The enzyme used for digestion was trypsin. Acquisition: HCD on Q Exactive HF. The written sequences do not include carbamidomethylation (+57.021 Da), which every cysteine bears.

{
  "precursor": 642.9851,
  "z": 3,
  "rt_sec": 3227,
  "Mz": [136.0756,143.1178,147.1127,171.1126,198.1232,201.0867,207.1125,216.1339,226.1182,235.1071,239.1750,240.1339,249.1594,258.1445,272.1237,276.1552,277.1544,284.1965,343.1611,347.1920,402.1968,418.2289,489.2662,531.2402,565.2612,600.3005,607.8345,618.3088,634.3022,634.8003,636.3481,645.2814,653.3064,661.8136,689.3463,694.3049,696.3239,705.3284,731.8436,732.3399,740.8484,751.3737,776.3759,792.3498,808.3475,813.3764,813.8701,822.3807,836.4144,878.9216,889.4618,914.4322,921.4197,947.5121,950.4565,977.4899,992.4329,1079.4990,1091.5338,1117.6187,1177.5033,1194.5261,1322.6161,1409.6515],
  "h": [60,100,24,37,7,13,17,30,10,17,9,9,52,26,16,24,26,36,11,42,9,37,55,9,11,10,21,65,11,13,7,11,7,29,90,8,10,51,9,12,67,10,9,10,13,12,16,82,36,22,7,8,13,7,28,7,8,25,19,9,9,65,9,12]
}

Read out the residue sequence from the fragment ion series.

The precursor has m/z 642.9851 and charge 3+, which gives a neutral mass of 1925.933 Da.

y series, read from the C-terminus, starting from water plus a proton (19.018):
y1 147.1127: +128.0949 = K
y2 276.1552: +129.0425 = E
y3 347.1920: +71.0368 = A
y4 418.2289: +71.0369 = A
y5 489.2662: +71.0373 = A
y6 618.3088: +129.0426 = E
y7 689.3463: +71.0375 = A
y8 836.4144: +147.0681 = F
y9 950.4565: +114.0421 = N
y10 1079.4990: +129.0425 = E
y11 1194.5261: +115.0271 = D
y12 1322.6161: +128.0900 = K
y13 1409.6515: +87.0354 = S
From the last y ion to the whole peptide (MH+): 517.29 = an unresolved gap

b ions: N-terminus first, starting mass one proton (1.007):
b2 171.1126: +170.1053 = a gap (could be A + V, or G + L/I, in either order)
b3 284.1965: +113.0839 = L/I
b 977.4899: +693.2934 = an unresolved gap
b 1091.5338: +114.0439 = N

Between the cleavages of b 284.1965 and y 1409.6515, by the precursor mass: 234.10 = a gap (could be A + Y, or F + S, or H + P, in either order)

The steps fix [170.1053]L[234.10]SKDENFAEAAAEK, where a mass stands for residues that they leave open. Each L may be isoleucine.

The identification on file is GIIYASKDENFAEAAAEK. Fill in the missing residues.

GI weighs 170.106, for the gap of 170.1053.
YA weighs 234.100, for the gap of 234.10.
Whole peptide: calculated 1925.937 Da, measured 1925.933.

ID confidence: 99%
Peak identities:
  136.0756 Y immonium
  143.1178 a2+
  147.1127 y1+
  171.1126 b2+
  198.1232 internal SK-H2O
  201.0867 internal AE
  207.1125 internal YA-CO
  216.1339 internal SK
  235.1071 internal YA
  249.1594 internal IY-CO
  258.1445 y2-H2O+
  272.1237 internal AEA
  276.1552 y2+
  277.1544 internal IY
  284.1965 b3+
  343.1611 internal AEAA
  347.1920 y3+
  402.1968 internal ASKD
  418.2289 y4+
  489.2662 y5+
  600.3005 y6-H2O+
  618.3088 y6+
  653.3064 y12-NH3++
  661.8136 y12++
  689.3463 y7+
  696.3239 y13-H2O++
  705.3284 y13++
  731.8436 y14-H2O++
  732.3399 y14-NH3++
  740.8484 y14++
  813.3764 y15-H2O++
  813.8701 y15-NH3++
  822.3807 y15++
  836.4144 y8+
  878.9216 y16++
  950.4565 y9+
  977.4899 b9+
  1079.4990 y10+
  1091.5338 b10+
  1177.5033 y11-NH3+
  1194.5261 y11+
  1322.6161 y12+
  1409.6515 y13+